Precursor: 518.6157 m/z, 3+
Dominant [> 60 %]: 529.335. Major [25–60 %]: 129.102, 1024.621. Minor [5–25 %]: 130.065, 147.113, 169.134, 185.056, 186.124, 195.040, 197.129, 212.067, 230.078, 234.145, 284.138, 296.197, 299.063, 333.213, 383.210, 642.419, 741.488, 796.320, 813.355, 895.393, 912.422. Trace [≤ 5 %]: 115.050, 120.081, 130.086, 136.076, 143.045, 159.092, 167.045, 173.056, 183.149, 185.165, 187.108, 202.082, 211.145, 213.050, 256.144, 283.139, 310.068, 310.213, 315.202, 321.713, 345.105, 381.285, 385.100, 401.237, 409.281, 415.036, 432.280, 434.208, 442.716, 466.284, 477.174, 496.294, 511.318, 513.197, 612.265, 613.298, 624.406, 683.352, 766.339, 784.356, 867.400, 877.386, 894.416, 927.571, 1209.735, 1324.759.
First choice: DNDGKPWVLPVVSK
Reliability: secure, 99%
Runners-up: none
Modified residues: none
Formula: C71H112N18O21
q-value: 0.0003
Protein match: Aspartate aminotransferase (NEMVEDRAFT_v1g246662, A7SPW2)
Location: 43-56
Neutral mass: 1552.825 Da
Stretches of unproven order: D1-N2, G4-K5
Peak identities:
y5 529.335
y1-H2O 129.102
y9 1024.621
y6 642.419
y3 333.213
int(PV) 197.129
y2 234.145
b8-NH3 895.393
int(PW) 284.138
int(PVV) 296.197
b7-NH3 796.320
int(PV-CO) 169.134
int(PWV) 383.210
b2 230.078
y7 741.488
b8 912.422
y1 147.113
b2-H2O 212.067
int(GK) 186.124
b7 813.355
y4 432.280
int(PW-CO) 256.144
a2 202.082
y12 1324.759
b2-NH3 213.050
y1-NH3 130.086
y11 1209.735
y6^2 321.713
int(PWVL) 496.294
immonium W 159.092
int(VLP) 310.213
b3 345.105
int(VLPV) 409.281
int(LP-CO) 183.149
b5-NH3 513.197
b8-H2O 894.416
y8 927.571
b4-NH3 385.100
int(LP) 211.145
y6-H2O 624.406
int(DG) 173.056
int(VS) 187.108
y3-H2O 315.202

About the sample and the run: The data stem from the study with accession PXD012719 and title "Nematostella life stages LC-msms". The sample was obtained from Nematostella vectensis. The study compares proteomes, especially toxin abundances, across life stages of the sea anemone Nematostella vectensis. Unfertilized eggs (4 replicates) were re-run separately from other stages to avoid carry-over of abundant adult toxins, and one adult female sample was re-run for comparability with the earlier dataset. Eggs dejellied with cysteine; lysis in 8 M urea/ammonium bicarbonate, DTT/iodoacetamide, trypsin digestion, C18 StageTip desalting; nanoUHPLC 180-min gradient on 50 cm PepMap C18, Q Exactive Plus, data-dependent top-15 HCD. Cleaved with trypsin. These are deconvoluted peaks, so an ion of higher charge, the precursor included, can appear at its 1+ m/z.